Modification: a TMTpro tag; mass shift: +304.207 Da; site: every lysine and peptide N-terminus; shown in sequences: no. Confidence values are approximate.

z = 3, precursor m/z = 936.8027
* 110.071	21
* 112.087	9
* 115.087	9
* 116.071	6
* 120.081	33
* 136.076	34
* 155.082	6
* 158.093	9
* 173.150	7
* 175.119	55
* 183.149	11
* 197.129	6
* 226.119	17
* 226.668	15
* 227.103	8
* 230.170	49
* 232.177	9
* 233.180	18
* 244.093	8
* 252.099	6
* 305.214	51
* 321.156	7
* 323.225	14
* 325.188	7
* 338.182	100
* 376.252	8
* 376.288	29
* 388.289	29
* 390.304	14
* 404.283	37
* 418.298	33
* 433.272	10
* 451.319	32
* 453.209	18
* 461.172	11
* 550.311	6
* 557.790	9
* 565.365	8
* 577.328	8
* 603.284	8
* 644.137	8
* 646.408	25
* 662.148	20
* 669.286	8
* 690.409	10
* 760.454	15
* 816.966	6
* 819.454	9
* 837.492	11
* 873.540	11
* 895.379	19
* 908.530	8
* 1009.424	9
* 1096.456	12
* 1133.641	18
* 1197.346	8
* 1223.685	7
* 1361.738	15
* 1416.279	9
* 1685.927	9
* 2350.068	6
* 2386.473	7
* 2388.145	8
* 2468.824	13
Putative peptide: ILDNLM(ox)EMKSNPETDDYR
Certainty: 70%
Next best: ILDNLMEM(ox)KSNPETDDYR 30%
Protein: Sec1 family domain-containing protein 1 (SCFD1, Q8WVM8)
Residues: 550-567
Measured neutral mass: 2807.386 Da
Ion assignments for the leading candidate:
* 110.071	21 [n/a]
* 112.087	9 [R-NH3 immonium]
* 115.087	9 [n/a]
* 116.071	6 [n/a]
* 120.081	33 [n/a]
* 136.076	34 [Y immonium]
* 155.082	6 [n/a]
* 158.093	9 [y1-NH3]
* 173.150	7 [n/a]
* 175.119	55 [y1]
* 183.149	11 [n/a]
* 197.129	6 [n/a]
* 226.119	17 [n/a]
* 226.668	15 [n/a]
* 227.103	8 [n/a]
* 230.170	49 [n/a]
* 232.177	9 [n/a]
* 233.180	18 [n/a]
* 244.093	8 [n/a]
* 252.099	6 [n/a]
* 305.214	51 [whole tag]
* 321.156	7 [y2-NH3]
* 323.225	14 [n/a]
* 325.188	7 [n/a]
* 338.182	100 [y2]
* 376.252	8 [n/a]
* 376.288	29 [n/a]
* 388.289	29 [n/a]
* 390.304	14 [a1]
* 404.283	37 [n/a]
* 418.298	33 [b1]
* 433.272	10 [n/a]
* 451.319	32 [n/a]
* 453.209	18 [y3]
* 461.172	11 [n/a]
* 550.311	6 [n/a]
* 557.790	9 [n/a]
* 565.365	8 [n/a]
* 577.328	8 [n/a]
* 603.284	8 [n/a]
* 644.137	8 [n/a]
* 646.408	25 [b3]
* 662.148	20 [n/a]
* 669.286	8 [y5]
* 690.409	10 [n/a]
* 760.454	15 [b4]
* 816.966	6 [n/a]
* 819.454	9 [n/a]
* 837.492	11 [n/a]
* 873.540	11 [b5]
* 895.379	19 [y7]
* 908.530	8 [n/a]
* 1009.424	9 [y8]
* 1096.456	12 [y9]
* 1133.641	18 [n/a]
* 1197.346	8 [n/a]
* 1223.685	7 [n/a]
* 1361.738	15 [n/a]
* 1416.279	9 [n/a]
* 1685.927	9 [n/a]
* 2350.068	6 [n/a]
* 2386.473	7 [n/a]
* 2388.145	8 [n/a]
* 2468.824	13 [n/a]

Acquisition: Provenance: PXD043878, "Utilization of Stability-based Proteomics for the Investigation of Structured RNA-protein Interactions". Material from Homo sapiens was analysed. Sample details: strain: LNCaP; material: nuclear lysate. Protein cleavage by trypsin. Instrument: Orbitrap Exploris 480, HCD.